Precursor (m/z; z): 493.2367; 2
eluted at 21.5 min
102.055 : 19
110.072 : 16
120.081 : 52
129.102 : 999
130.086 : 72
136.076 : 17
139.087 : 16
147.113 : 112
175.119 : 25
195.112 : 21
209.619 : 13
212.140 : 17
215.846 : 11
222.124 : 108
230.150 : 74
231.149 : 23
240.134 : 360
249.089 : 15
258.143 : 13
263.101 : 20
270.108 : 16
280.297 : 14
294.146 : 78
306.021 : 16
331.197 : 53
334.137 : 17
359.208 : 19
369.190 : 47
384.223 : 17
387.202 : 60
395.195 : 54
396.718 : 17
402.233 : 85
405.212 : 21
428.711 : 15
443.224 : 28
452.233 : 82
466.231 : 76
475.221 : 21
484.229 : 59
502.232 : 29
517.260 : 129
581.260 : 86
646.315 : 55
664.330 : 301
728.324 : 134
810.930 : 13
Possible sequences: {"EKFDATM(ox)K": "very high"}
Elemental formula: C42H68N10O15S | Calculated mass: 984.4586 Da | Matched intensity: 82% | Cleavages seen: 7 of 7 | Protein match: Carnitine O-palmitoyltransferase 2, mitochondrial (CPT2, P23786) | Residues: 432-439 | Organism: Homo sapiens | Measured neutral mass: 984.459 Da | Residues whose order the peaks leave open: none
Annotated peaks:
102.055 : 19 = a1
110.072 : 16 = n/a
120.081 : 52 = imm(F)
129.102 : 999 = y1-18
130.086 : 72 = y1-17
136.076 : 17 = n/a
139.087 : 16 = n/a
147.113 : 112 = y1
175.119 : 25 = n/a
195.112 : 21 = n/a
209.619 : 13 = n/a
212.140 : 17 = n/a
215.846 : 11 = n/a
222.124 : 108 = n/a
230.150 : 74 = a2
231.149 : 23 = n/a
240.134 : 360 = b2-18
249.089 : 15 = n/a
258.143 : 13 = b2
263.101 : 20 = n/a
270.108 : 16 = n/a
280.297 : 14 = n/a
294.146 : 78 = y2
306.021 : 16 = n/a
331.197 : 53 = y3-64
334.137 : 17 = int. FDA
359.208 : 19 = n/a
369.190 : 47 = n/a
384.223 : 17 = n/a
387.202 : 60 = b3-18
395.195 : 54 = y3
396.718 : 17 = n/a
402.233 : 85 = y4-64
405.212 : 21 = b3
428.711 : 15 = y7^2
443.224 : 28 = n/a
452.233 : 82 = n/a
466.231 : 76 = y4
475.221 : 21 = n/a
484.229 : 59 = p-18^2
502.232 : 29 = b4-18
517.260 : 129 = y5-64
581.260 : 86 = y5
646.315 : 55 = n/a
664.330 : 301 = y6-64
728.324 : 134 = y6
810.930 : 13 = n/a

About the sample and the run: Sample source (organism): Homo sapiens. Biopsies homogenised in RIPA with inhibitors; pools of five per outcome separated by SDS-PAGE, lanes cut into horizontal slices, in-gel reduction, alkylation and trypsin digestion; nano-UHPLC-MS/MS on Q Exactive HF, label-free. Recorded for this sample: run type: fraction series; material: kidney cortex biopsy, pooled; fraction: gel slice 11. Proteolysis: trypsin. These spectra were measured on Q Exactive HF.